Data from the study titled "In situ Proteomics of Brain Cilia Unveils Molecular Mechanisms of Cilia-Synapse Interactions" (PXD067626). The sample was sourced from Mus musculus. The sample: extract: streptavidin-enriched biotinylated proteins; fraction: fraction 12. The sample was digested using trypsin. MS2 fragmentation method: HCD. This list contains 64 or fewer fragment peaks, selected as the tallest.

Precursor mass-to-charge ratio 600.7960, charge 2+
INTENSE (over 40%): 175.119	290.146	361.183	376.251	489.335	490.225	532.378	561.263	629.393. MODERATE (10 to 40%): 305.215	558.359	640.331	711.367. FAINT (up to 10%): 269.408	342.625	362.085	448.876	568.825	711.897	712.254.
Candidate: (+304.21)-ALC(+47.98)AEADR, probability 90%
Chemical formula: C41[13C]7H82N12[15N]2O19S
Mass error: -0.2 ppm
Matched intensity: 71%
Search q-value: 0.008
Species: Mus musculus
Precursor neutral mass: 1199.577 Da
Residues whose order the peaks leave open: none
What each peak is: 175.119 = y1, 290.146 = y2, 361.183 = y3, 490.225 = y4, 561.263 = y5, 712.254 = y6, 376.251 = b1, 489.335 = b2, 640.331 = b3, 711.367 = b4, 305.215 = tag ion